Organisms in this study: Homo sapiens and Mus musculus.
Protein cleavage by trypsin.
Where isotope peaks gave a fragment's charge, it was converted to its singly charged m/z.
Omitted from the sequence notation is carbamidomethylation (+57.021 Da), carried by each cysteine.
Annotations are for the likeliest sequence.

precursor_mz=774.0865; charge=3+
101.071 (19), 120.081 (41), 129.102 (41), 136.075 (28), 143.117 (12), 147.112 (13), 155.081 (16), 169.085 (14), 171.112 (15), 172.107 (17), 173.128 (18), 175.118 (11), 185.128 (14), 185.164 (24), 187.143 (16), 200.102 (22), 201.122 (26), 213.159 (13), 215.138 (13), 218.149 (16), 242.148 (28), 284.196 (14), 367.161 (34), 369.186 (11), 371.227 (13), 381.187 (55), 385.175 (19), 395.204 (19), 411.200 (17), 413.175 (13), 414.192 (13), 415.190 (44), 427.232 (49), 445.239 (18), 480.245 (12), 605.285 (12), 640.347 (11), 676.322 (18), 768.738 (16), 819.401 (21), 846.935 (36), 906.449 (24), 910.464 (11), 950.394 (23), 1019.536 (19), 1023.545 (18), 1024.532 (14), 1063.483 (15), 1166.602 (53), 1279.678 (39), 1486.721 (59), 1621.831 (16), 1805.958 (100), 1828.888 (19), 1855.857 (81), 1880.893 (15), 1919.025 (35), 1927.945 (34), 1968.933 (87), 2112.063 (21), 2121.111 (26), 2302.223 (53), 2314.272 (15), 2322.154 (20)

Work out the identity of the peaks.
a1 (101.07), F immonium (120.08), a2 (172.11), b2 (200.10), y2-NH3 (201.12), y2 (218.15), b4-NH3 (385.18), y11 2+ (640.35), y15 2+ (846.94), y8 (906.45), b9-H2O (910.46), y9 (1019.54), b10-H2O (1023.55), b10-NH3 (1024.53), y10 (1166.60), y11 (1279.68), y14 (1621.83), y16 (1805.96), y17 (1919.03), y19 (2121.11)

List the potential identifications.
#1 QATTIIADNIIFLSDQTKEKA - confident

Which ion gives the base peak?
The peak at m/z 1805.958 is assigned to y16, which represents the last 16 residues (IADNIIFLSDQTKEKA), charge 1+.